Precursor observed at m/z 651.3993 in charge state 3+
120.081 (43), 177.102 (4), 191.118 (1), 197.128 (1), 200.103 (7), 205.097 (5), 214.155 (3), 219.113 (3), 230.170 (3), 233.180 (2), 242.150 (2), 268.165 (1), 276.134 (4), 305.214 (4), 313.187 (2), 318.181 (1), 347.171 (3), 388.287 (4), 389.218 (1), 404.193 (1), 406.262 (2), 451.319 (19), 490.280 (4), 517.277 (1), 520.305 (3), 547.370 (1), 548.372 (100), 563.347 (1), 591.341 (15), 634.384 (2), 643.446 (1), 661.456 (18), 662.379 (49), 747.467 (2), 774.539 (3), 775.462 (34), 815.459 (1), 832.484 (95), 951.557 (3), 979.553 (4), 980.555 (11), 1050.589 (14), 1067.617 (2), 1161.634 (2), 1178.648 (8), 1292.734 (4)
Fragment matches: y1 +K[TMTpro] = 451.32 | y2 +P = 548.37 | y3 +L = 661.46 | y4 +I = 774.54 | b1 +[TMTpro]-T = 406.26 | b2 +N = 520.31 | b3 +A = 591.34 | b4 +A = 662.38 | b5 +L = 775.46 | b6 +G = 832.48 | b7 +F = 979.55 | b8 +A = 1050.59 | b9 +Q = 1178.65 | y3-H2O = 643.45 | b6-NH3 = 815.46 | a3 = 563.35 | a4 = 634.38 | a5 = 747.47 | a7 = 951.56 | GF-CO internal = 177.10 | FA-CO internal = 191.12 | AQ internal = 200.10 | GF internal = 205.10 | QI-CO internal = 214.16 | FA internal = 219.11 | QI internal = 242.15 | GFA internal = 276.13 | AQI internal = 313.19 | LGF internal = 318.18 | FAQ internal = 347.17 | ALGF internal = 389.22 | GFAQ internal = 404.19 | immonium F = 120.08 | whole tag = 305.21
Sequences that fit: {"[TMTpro]-TNAALGFAQILPK[TMTpro]": 0.99}
Monoisotopic mass: 1951.1752 Da; Error: +0.5 ppm; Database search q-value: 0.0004; Measured neutral mass: 1951.176 Da; Order not fixed by the main ion series: none

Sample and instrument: Sample source (organism): Python bivittatus. Recorded for this sample: material: heart ventricle tissue; mixed: pooled feeding timepoints (TMT multiplex). Proteins were subjected to digestion with trypsin. Source instrument: Q Exactive HF-X. These are deconvoluted peaks, so an ion of higher charge, the precursor included, can appear at its 1+ m/z.